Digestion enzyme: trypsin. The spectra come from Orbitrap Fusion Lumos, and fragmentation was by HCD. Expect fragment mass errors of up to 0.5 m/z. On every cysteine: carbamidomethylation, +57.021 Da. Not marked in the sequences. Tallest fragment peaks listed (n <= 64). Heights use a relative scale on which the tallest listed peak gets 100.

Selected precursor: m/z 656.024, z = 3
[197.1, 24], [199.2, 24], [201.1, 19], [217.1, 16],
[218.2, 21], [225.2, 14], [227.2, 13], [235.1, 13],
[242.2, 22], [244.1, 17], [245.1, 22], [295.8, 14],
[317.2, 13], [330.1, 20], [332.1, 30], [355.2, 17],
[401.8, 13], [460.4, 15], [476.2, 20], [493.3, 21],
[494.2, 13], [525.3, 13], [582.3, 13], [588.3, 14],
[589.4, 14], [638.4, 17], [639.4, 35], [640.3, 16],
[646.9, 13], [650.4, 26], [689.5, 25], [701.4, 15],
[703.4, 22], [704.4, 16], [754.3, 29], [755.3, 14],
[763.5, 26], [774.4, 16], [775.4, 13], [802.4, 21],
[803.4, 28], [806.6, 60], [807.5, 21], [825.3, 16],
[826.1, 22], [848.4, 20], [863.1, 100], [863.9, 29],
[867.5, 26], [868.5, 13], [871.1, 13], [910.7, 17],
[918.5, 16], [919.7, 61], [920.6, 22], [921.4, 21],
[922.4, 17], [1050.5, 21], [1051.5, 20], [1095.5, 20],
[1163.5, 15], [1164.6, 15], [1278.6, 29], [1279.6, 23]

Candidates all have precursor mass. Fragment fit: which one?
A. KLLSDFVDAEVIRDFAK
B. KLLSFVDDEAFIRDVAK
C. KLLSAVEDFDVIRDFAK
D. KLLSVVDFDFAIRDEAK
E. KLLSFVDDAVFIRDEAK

B, sequence KLLSFVDDEAFIRDVAK. Number of matched b and y ions: 14 for A, 22 for B, 8 for C, 12 for D and 16 for E.

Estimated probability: 99%
Assigned peaks:
ion	m/z
y15^2	863.1
y16^2 or y8	919.7
y14^2	806.6
y11^2	639.4
y11	1278.6
b7	803.4
precursor-H2O^3	650.4
y12^2	689.5
y11 M+1	1279.6
b2	242.2
y2	218.2
y7	848.4
y2-NH3	201.1
b16^2 or y16-H2O^2	910.7
b3	355.2
b14^2	825.3
b8	918.5
y10	1163.5
y6	701.4
y5	588.3
b2-NH3	225.2
y10^2	582.3
y3	317.2